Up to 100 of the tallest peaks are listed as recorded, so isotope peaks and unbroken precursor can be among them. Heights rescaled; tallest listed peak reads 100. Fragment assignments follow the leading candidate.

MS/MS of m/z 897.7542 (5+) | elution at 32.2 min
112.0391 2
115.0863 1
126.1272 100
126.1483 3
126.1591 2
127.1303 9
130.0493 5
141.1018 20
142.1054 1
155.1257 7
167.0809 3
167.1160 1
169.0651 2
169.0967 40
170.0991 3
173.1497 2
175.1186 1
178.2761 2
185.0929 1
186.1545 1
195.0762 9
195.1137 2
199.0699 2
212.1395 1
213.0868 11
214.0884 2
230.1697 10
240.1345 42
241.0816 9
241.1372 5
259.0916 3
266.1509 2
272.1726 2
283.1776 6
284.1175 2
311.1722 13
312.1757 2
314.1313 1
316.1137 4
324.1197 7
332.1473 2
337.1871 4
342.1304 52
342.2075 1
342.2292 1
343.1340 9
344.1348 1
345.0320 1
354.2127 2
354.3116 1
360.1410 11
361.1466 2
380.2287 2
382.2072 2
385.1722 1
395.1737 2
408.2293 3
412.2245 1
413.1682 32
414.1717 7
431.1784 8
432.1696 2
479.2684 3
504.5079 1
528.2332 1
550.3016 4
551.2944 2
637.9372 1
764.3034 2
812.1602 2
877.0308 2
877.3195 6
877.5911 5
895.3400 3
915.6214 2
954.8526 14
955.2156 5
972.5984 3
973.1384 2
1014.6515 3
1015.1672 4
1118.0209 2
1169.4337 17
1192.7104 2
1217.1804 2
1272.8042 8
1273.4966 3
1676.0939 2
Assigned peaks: 175.1186 y1 +R, 272.1726 y2 +P, 1272.8042 y8, 259.0916 b2 +(ac)-SE, 360.1410 b3 +T, 431.1784 b4 +A, 528.2332 b5 +P, 412.2245 y4-H2O, 877.5911 y11-H2O++, 241.0816 b2-H2O, 342.1304 b3-H2O, 413.1682 b4-H2O, 332.1473 a3, 240.1345 internal-APA, 266.1509 internal-APP, 311.1722 internal-APAA, 337.1871 internal-PAAP, 230.1697 tag ion, 126.1272 reporter ion, 127.1303 reporter ion, 241.1372 internal-APA isotope, 312.1757 internal-APAA isotope, 343.1340 b3-H2O isotope, 344.1348 b3-H2O 2nd isotope, 361.1466 b3 isotope, 414.1717 b4-H2O isotope
Match: (ac)-SETAPAAPAAAPPAEK(tmt)APVK(tmt)K(tmt)K(tmt)AAK(tmt)K(tmt)AGGTPR
Estimated confidence: 60%
Observed mass: 4483.735 Da

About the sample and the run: Species in the dataset: Homo sapiens and Rattus norvegicus. The enzyme used for digestion was Arg-C. Measured on Orbitrap Fusion Lumos (HCD).